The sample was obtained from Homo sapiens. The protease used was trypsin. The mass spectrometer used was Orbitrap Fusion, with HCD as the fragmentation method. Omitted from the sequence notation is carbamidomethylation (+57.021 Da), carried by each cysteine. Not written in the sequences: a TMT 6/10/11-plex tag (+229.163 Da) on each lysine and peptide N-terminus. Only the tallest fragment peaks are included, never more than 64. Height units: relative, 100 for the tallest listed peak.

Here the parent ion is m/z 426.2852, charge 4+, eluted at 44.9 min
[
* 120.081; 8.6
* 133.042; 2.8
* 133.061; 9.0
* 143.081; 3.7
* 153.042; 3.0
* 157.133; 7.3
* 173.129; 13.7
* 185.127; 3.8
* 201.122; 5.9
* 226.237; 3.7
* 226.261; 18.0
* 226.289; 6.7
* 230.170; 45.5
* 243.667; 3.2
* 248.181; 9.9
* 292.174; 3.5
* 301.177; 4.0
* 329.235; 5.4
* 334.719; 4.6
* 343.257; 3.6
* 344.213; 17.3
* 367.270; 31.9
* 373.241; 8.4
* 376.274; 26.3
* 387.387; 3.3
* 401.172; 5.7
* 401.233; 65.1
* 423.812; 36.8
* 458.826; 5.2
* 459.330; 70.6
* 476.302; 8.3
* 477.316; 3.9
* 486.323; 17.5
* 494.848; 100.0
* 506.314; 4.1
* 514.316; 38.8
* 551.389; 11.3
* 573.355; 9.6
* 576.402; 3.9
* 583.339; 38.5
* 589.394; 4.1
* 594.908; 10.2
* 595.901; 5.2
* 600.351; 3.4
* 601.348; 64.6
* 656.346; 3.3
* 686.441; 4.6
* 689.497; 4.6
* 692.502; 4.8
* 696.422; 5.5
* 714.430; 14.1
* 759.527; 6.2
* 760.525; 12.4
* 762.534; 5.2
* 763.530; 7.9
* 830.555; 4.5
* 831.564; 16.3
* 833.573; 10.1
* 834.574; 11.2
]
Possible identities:
1. NGLSLAALKK [99%]
Formula: C69[13C]12H143N16[15N]3O19
Calculated monoisotopic mass: 1701.1121 Da
Backbone bonds with an ion: 9 of 9
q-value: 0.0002
Protein match: Histone H1.5 (H1-5, P16401)
Residues: 58-67
Assignments:
| m/z | ion |
|---|---|
| 494.848 | y5++ |
| 459.330 | y4++ |
| 401.233 | b2 |
| 601.348 | b4 |
| 230.170 | intact tag |
| 514.316 | b3 |
| 583.339 | b4-H2O |
| 423.812 | y3++ |
| 367.270 | y2++ |
| 376.274 | y1 |
| 486.323 | a3 |
| 344.213 | b1 |
| 714.430 | b5 |
| 173.129 | LS-CO internal |
| 551.389 | y6++ |
| 594.908 | y7++ |
| 573.355 | a4 |
| 373.241 | a2 |
| 157.133 | LA-CO internal |
| 201.122 | LS internal |
| 696.422 | b5-H2O |
| 686.441 | a5 |
| 185.127 | LA internal |
| 143.081 | AA internal |